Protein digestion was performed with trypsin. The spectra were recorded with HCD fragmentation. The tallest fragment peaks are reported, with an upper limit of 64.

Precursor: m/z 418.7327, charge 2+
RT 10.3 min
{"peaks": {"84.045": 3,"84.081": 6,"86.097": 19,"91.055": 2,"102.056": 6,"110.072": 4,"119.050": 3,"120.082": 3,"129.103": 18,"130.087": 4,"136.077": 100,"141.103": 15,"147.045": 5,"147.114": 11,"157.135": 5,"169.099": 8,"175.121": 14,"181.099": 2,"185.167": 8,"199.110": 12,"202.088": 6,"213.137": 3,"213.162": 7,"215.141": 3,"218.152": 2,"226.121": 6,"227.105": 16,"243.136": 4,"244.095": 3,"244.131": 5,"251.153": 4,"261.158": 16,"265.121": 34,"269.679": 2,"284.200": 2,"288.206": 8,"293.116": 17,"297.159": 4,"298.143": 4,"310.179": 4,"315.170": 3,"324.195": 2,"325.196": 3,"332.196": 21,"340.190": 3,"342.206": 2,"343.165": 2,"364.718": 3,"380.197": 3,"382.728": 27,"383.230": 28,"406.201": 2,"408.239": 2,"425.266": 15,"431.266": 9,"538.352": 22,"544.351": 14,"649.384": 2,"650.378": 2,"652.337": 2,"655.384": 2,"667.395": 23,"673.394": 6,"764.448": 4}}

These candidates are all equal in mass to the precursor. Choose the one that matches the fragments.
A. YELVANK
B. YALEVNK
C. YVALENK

Chosen: A (YELVANK).

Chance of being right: 99%
Peak annotations: 84.045 -> imm. E-H2O | 84.081 -> imm. K-NH3 | 86.097 -> imm. L/I | 102.056 -> imm. E | 129.103 -> y1-H2O | 130.087 -> y1-NH3 | 136.077 -> imm. Y | 147.114 -> y1 | 185.167 -> internal-LV-CO | 213.162 -> internal-LV | 215.141 -> internal-EL-CO | 243.136 -> internal-EL | 244.131 -> y2-NH3 | 261.158 -> y2 | 265.121 -> a2 | 284.200 -> internal-LVA | 293.116 -> b2 | 315.170 -> y3-NH3 | 324.195 -> internal-ELV-H2O | 332.196 -> y3 | 342.206 -> internal-ELV | 406.201 -> b3 | 431.266 -> y4 | 544.351 -> y5 | 655.384 -> y6-H2O | 673.394 -> y6
Probably mixed in: APELHLR (2+), giving 169.099 -> b2 | 175.121 -> y1 | 288.206 -> y2 | 298.143 -> b3 | 425.266 -> y3 | 538.352 -> y4 | 667.395 -> y5 | 764.448 -> y6